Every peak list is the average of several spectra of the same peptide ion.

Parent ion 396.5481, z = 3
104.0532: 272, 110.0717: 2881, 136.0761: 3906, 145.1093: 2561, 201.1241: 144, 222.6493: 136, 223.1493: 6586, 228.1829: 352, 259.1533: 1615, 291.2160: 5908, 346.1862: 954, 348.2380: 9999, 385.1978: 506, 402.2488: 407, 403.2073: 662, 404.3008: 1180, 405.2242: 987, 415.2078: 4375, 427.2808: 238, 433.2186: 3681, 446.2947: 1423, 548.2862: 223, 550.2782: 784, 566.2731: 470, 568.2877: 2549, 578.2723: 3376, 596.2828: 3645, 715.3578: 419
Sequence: (+144.10)-NSSYFPGK(+144.10)
Chance of being right: 99%
Mods: an iTRAQ 4-plex tag on the N-terminus and an iTRAQ 4-plex tag on K8; Theoretical neutral mass: 1186.6226 Da; Intensity explained: 84%; Bond coverage: 7 of 7; Order not shown by the fragments: none
Peaks accounted for: y2 at 348.2380 | y3 2+ at 223.1493 | y1 at 291.2160 | b3-H2O at 415.2078 | Imm-Y at 136.0761 | b3 at 433.2186 | b4 at 596.2828 | b4-H2O at 578.2723 | cleaved tag at 145.1093 | a4 at 568.2877 | b1 at 259.1533 | a3 at 405.2242 | b2 at 346.1862 | y3-H2O at 427.2808

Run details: The sample comes from Plasmodium falciparum. The peptide ions were fragmented by HCD.